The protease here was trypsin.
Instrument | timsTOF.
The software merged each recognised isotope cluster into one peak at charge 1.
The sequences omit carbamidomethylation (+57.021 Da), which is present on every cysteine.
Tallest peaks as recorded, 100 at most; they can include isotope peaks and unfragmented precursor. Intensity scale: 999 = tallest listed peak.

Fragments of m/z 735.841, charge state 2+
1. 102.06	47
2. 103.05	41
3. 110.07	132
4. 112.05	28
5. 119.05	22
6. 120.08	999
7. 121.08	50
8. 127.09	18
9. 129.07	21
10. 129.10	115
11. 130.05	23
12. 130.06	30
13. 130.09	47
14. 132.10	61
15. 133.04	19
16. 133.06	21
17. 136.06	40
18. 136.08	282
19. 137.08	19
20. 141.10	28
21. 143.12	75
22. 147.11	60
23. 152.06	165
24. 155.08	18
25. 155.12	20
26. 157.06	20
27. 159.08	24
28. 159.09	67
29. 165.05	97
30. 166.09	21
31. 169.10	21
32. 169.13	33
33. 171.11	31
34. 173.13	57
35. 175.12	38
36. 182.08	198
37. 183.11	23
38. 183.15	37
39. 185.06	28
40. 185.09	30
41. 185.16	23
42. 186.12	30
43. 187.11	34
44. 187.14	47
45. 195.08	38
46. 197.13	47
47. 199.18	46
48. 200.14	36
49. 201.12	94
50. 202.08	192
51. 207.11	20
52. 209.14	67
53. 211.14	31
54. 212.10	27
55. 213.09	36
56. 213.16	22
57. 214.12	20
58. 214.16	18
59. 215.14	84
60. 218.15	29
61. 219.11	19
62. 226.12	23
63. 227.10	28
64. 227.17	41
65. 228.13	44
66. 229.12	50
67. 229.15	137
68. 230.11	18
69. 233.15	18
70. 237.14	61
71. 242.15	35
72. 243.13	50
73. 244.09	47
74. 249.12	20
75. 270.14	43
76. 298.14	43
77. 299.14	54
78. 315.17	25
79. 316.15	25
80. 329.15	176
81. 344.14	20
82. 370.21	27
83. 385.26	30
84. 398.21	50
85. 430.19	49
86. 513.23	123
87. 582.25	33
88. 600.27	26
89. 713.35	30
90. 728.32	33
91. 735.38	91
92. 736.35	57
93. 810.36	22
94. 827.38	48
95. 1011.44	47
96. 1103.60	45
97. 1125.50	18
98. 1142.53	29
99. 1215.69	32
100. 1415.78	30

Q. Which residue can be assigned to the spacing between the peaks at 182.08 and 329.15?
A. Peak-to-peak difference 147.07; matches phenylalanine (F), residue mass 147.07.

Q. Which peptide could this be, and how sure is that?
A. SNLDPSNVDSLFY [confident, 99%]

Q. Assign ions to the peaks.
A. y1 = 182.08, y2 = 329.15, b2 = 202.08, b3 = 315.17, b4 = 430.19, b7 = 728.32, b8 = 827.38, b11 = 1142.53, b2-17 = 185.06, b3-17 = 298.14, b8-17 = 810.36, b10-18 = 1011.44, b11-17 = 1125.50, int(PSN) = 299.14, int(DSL) = 316.15, int(PSNV) = 398.21, int(PSNVD) = 513.23, immonium F = 120.08, immonium Y = 136.08, immonium F isotope = 121.08, immonium Y isotope = 137.08

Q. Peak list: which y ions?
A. y1 and y2.

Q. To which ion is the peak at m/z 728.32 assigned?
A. The peak at m/z 728.32 is the ion b7, which here means the first 7 residues (SNLDPSN), charge 1+.

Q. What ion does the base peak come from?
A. That peak, m/z 120.08, is immonium F: the immonium ion of phenylalanine.

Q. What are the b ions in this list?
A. b2, b3, b4, b7, b8 and b11.